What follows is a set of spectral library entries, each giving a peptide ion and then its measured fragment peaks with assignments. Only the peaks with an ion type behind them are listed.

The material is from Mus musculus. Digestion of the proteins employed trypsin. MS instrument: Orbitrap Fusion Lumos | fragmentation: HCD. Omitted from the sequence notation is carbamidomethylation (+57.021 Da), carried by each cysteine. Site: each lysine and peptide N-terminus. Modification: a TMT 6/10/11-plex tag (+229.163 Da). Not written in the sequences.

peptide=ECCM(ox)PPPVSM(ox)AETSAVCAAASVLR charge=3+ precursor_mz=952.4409
175.119 166 y1
195.113 38 int PP
230.170 64 whole tag
235.074 65 int SM(ox)
271.177 38 y2-NH3
288.203 58 y2
294.181 42 int PPV
303.112 62 int CAA
306.112 44 int SM(ox)A
359.213 40 b1
391.234 103 int PPPV
474.304 97 y4
478.267 39 int PPPVS
519.244 86 b2
545.341 106 y5
616.377 91 y6
651.280 94 a3
679.274 344 b3
687.415 143 y7
762.311 292 b4-CH4SO
826.310 999 b4
847.446 394 y8
859.364 78 b5-CH4SO
923.363 97 b5
946.514 317 y9
1017.551 233 y10
1104.584 274 y11
1152.539 92 b8-CH4SO
1188.540 60 a8
1205.631 289 y12
1206.634 314 y12 isotope
1216.537 160 b8
1217.539 174 b8 isotope
1303.569 38 b9
1304.572 43 b9 isotope
1334.672 157 y13
1405.712 109 y14
1406.713 129 y14 isotope
1488.750 37 y15-CH4SO
1489.751 40 y15-CH4SO isotope
1575.780 86 y16-CH4SO
Probability correct: 99%

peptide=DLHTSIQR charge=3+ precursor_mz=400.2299
158.093 27 y1-NH3
161.092 13 int TS-CO
171.077 13 int TS-H2O
173.129 51 int SI-CO
175.119 154 y1
189.087 15 int TS
201.124 14 int SI
223.156 19 int LH-CO
230.170 48 whole tag
239.114 13 int HT
242.150 24 int IQ
251.150 40 int LH
286.151 126 y2-NH3
298.174 43 b3(2+)
303.178 74 y2
339.693 37 b4-H2O(2+)
345.198 999 b1
348.698 22 b4(2+)
362.199 56 y6-H2O(2+)
383.209 42 b5-H2O(2+)
394.227 21 precursor-H2O(3+)
416.262 78 y3
418.741 11 y7-H2O(2+)
430.287 318 a2
458.282 498 b2
485.283 11 y4-H2O
486.267 14 y4-NH3
503.294 238 y4
567.346 39 a3
586.331 44 y5-H2O
595.340 36 b3
604.342 254 y5
723.390 30 y6-H2O
741.400 16 y6
Probability correct: 99%

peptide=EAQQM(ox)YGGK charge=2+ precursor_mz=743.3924
230.170 121 whole tag
331.218 44 a1
359.213 87 b1
376.276 26 y1
402.255 19 a2
430.250 62 b2
433.297 29 y2
490.319 72 y3
530.314 35 a3
558.308 90 b3
636.355 12 y4-NH3
653.382 81 y4
658.372 54 a4
686.367 90 b4
711.393 999 precursor-CH4SO(2+)
736.419 98 y5-CH4SO
769.404 62 b5-CH4SO
833.402 12 b5
864.477 56 y6-CH4SO
932.467 26 b6-CH4SO
989.488 21 b7-CH4SO
992.535 37 y7-CH4SO
1046.512 16 b8-CH4SO
1063.572 71 y8-CH4SO
Probability correct: 99%

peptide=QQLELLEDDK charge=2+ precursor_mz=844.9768
230.170 933 whole tag
330.234 200 a1
358.229 324 b1
376.276 999 y1
486.288 352 b2
491.304 307 y2
571.377 109 a3
599.373 226 b3
606.330 126 y3
700.419 105 a4
728.415 594 b4
735.375 217 y4
836.466 85 precursor-NH3(2+)
841.500 359 b5
848.459 194 y5
954.585 173 b6
961.542 192 y6
1083.627 89 b7
1090.586 171 y7
1198.656 166 b8
1203.669 154 y8
1313.688 200 b9
1331.723 107 y9
Probability correct: 99%